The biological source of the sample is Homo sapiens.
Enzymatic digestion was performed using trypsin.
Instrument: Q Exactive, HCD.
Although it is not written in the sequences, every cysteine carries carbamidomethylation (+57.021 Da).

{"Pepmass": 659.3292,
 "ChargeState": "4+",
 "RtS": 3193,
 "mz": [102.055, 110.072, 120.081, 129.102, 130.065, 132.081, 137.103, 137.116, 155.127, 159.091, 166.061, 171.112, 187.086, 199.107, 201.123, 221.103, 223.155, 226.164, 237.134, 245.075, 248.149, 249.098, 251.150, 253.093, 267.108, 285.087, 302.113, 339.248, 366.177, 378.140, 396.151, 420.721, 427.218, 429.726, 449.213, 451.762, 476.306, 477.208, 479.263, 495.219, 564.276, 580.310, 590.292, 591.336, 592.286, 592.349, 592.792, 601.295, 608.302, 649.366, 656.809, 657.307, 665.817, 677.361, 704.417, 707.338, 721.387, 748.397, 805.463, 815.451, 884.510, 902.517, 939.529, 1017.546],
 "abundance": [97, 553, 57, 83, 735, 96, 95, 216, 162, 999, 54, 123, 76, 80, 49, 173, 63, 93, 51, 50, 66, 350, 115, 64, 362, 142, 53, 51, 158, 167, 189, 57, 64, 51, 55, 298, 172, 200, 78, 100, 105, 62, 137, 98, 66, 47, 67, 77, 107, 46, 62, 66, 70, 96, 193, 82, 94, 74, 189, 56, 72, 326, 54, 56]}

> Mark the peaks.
[(155.127, "y1 +K(+8.01)"), (226.164, "y2 +A"), (339.248, "y3 +L"), (476.306, "y4 +H"), (591.336, "y5 +D"), (704.417, "y6 +L"), (805.463, "y7 +T"), (902.517, "y8 +P"), (451.762, "y8++"), (1017.546, "y9 +D"), (267.108, "b2 +EH"), (396.151, "b3 +E"), (495.219, "b4 +V"), (608.302, "b5 +L"), (721.387, "b6 +I"), (429.726, "b7++ +H"), (479.263, "b8++ +V"), (601.295, "b10++ +ED"), (665.817, "b11++ +E"), (137.116, "y1-H2O"), (884.510, "y8-H2O"), (249.098, "b2-H2O"), (378.140, "b3-H2O"), (477.208, "b4-H2O"), (590.292, "b5-H2O"), (420.721, "b7-H2O++"), (592.286, "b10-H2O++"), (656.809, "b11-H2O++"), (707.338, "b12-H2O++"), (102.055, "a1"), (580.310, "a5"), (171.112, "PT-CO internal"), (199.107, "PT internal"), (223.155, "IH-CO internal"), (237.134, "HV internal"), (245.075, "ED internal"), (251.150, "IH internal"), (253.093, "DH internal"), (302.113, "WD internal"), (366.177, "HEV internal"), (427.218, "DPTL internal"), (564.276, "PTLDH internal"), (677.361, "PTLDHL internal"), (110.072, "imm H"), (159.091, "imm W"), (592.792, "b10-H2O++ isotope"), (657.307, "b11-H2O++ isotope")]

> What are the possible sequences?
1) EHEVLIHVEDETWDPTLDHLAK(+8.01) [99%]

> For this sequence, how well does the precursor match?
The error is +0.9 ppm relative to the theoretical m/z of 659.3286.

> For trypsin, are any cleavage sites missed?
No, none.